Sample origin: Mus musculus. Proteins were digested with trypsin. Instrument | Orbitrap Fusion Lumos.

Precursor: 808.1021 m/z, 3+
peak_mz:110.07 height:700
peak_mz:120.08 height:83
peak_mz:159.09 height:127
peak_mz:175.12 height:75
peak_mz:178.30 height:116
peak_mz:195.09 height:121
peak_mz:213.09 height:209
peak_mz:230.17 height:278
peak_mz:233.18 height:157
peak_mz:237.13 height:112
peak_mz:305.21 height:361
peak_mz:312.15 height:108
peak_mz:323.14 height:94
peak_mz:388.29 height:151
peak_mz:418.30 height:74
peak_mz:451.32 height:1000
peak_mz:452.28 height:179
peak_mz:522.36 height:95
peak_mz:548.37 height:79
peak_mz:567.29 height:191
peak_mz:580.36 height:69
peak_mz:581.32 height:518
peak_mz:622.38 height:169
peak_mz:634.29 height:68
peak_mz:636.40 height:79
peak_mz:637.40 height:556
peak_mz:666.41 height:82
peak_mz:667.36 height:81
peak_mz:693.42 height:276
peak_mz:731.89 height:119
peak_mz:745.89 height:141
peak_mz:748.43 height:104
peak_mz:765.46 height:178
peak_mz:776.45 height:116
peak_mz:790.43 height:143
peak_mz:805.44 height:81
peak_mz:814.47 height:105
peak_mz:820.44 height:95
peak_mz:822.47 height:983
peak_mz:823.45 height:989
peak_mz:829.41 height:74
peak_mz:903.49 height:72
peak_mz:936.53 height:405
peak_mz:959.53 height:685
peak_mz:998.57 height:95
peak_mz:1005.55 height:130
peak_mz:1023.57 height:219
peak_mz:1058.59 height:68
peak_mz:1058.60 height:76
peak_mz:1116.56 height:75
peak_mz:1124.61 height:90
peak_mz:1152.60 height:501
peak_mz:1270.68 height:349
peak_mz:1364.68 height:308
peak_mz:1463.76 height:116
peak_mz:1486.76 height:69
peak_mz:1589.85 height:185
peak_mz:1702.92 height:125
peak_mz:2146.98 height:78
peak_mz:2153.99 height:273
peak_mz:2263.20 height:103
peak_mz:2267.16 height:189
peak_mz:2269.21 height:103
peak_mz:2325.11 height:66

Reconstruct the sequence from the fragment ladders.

Neutral mass 2421.284 Da (precursor m/z 808.1021, 3+).

y ions: C-terminus first, starting mass water plus a proton (19.018):
y1 451.32: +432.30 = K(+304.21)
y2 637.40: +186.08 = W
y3 765.46: +128.06 = Q
y4 822.47: +57.01 = G
y5 959.53: +137.06 = H
y6 1058.60: +99.07 = V
y8 1270.68: +212.08 = a gap, perhaps D + P
y10 1486.76: +216.08 = a gap, perhaps C + L/I, or D + T, or E + S
Between the last y ion and the whole peptide (MH+): 935.53 = an unread stretch

b fragments, read from the N-terminus, starting with one proton (1.007):
b1 452.28: +451.27 = F with the terminal +304.21
b2 581.32: +129.04 = E
b4 823.45: +242.13 = a gap, perhaps E + L/I
b5 936.53: +113.08 = L/I
b6 1023.57: +87.04 = S
b7 1152.60: +129.03 = E
b9 1364.68: +212.08 = a gap, perhaps D + P
b10 1463.76: +99.08 = V

Partial sequence: [+304.2071]-FE<gap 242.13>LSE<gap 212.08>VHGQWK[+304.2071]. Each L may be isoleucine.

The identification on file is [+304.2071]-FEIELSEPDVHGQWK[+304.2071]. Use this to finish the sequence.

- IE: calculated 242.127, observed 242.13
- PD: calculated 212.080, observed 212.08
Peptide mass: 2421.283 Da (calculated).

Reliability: firm, 99%
Marked peaks:
451.32,y1
637.40,y2
765.46,y3
822.47,y4
959.53,y5
1058.60,y6
1270.68,y8
1486.76,y10
452.28,b1
581.32,b2
823.45,b4
936.53,b5
1023.57,b6
1152.60,b7
1364.68,b9
1463.76,b10
829.41,b12 2+
748.43,y3-NH3
805.44,b4-H2O
1005.55,b6-H2O
666.41,a3
1124.61,a7
195.09,HG internal
213.09,PD internal
237.13,VH internal
312.15,PDV internal
323.14,HGQ internal
634.29,PDVHGQ internal
110.07,imm(H)
120.08,imm(F)
159.09,imm(W)
305.21,whole tag